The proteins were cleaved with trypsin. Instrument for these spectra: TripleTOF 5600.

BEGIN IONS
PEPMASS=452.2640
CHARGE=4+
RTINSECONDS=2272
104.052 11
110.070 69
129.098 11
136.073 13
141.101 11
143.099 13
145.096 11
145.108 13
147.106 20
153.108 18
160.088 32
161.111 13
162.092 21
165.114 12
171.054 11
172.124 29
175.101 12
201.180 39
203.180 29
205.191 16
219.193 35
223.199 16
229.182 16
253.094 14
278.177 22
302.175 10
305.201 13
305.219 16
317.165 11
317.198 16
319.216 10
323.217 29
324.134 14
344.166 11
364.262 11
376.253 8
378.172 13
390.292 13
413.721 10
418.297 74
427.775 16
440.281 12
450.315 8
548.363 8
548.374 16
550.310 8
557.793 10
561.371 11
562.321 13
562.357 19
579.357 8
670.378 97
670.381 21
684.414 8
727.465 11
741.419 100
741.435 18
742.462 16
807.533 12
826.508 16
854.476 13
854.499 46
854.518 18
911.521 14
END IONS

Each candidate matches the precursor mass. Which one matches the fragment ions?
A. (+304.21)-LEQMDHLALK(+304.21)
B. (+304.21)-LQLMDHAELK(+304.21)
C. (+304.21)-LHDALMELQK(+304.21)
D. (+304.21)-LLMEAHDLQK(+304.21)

C
A count of matched b and y ions gives 1 for A, 1 for B, 6 for C and 2 for D.

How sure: 95%
Labelled peaks:
104.052  Imm-M
110.070  Imm-H
278.177  b2++
418.297  b1
557.793  b7++
562.357  y2-NH3
670.381  b3
741.419  b4
826.508  a5
854.499  b5